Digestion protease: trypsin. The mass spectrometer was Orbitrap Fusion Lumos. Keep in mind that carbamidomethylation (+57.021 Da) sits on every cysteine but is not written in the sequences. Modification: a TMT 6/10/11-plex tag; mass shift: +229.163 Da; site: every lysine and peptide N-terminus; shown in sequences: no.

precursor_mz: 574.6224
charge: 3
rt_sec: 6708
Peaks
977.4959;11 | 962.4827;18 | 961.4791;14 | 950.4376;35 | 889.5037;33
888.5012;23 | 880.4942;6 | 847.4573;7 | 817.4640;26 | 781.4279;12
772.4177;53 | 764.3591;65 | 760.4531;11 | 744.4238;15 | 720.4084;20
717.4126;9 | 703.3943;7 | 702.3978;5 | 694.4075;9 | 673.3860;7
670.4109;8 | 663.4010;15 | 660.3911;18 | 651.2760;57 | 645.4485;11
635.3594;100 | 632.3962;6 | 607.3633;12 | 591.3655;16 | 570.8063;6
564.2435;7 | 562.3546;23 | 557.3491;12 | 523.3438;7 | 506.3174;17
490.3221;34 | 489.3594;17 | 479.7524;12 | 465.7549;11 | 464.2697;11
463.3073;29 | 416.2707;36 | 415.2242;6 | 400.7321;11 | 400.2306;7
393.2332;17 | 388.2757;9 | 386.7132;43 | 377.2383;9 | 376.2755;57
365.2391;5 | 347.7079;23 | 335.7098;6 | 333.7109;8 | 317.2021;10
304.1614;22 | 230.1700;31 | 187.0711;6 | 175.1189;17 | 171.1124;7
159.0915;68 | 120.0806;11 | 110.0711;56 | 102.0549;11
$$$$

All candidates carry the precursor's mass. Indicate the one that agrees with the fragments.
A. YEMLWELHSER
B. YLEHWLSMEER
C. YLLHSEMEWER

B fits best. Matched b and y ions by option: 3 for A, 12 for B and 4 for C.

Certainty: almost certain
Matched peaks: 102.0549: imm. E; 110.0711: imm. H; 159.0915: imm. W; 175.1189: y1; 230.1700: intact tag; 304.1614: y2; 365.2391: a1; 386.7132: b4++; 393.2332: b1; 479.7524: b5++; 506.3174: b2; 564.2435: y4; 570.8063: b7-H2O++; 607.3633: a3; 635.3594: b3; 651.2760: y5; 744.4238: a4; 764.3591: y6; 772.4177: b4; 950.4376: y7
Another precursor seems to contribute: FIPTEAIEQSK, charge 3, m/z 574.33; its peaks: 376.2755: y1; 463.3073: y2; 490.3221: b2; 591.3655: y3; 720.4084: y4; 817.4640: b5; 888.5012: b6